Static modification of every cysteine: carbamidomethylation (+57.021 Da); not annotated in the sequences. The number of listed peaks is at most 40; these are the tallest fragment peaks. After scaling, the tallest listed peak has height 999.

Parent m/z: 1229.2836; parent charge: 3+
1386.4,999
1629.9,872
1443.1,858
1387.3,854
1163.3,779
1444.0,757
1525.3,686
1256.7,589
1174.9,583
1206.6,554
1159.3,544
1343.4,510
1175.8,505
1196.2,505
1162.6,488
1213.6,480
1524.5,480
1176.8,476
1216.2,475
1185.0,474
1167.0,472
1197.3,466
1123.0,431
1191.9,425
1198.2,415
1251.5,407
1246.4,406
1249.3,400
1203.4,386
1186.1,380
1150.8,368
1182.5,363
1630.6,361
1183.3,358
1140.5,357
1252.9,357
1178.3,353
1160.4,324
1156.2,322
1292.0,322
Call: VVDNPIYLSDMGAALTGAESHELQDVLEETN[+0.9840]ILK (35%); else VVDNPIYLSDMGAALTGAESHELQDVLEETNILK with an M+1 precursor (10%); else VVDNPIYLSDMGAALTGAESHELQ[+0.9840]DVLEETNILK (5%)
Precursor neutral mass: 3684.829 Da
Ions assigned (best match): 1156.2 is y21(2+), 1191.9 is y22(2+), 1256.7 is b24(2+), 1343.4 is y25(2+), 1443.1 is y27(2+), 1629.9 is y30(2+)

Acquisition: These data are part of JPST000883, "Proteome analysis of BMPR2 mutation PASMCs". Sample: Mus musculus. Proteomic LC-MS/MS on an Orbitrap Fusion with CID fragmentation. Sample conditions: material: pulmonary artery smooth muscle cells; genotype: BMPR2 mutant, PERK conditional knockout; treatment: hypoxia. Enzyme used for proteolysis: trypsin. Mass spectrometer used: Orbitrap Fusion ETD. MS2 resolution: low (0.5 m/z tolerance).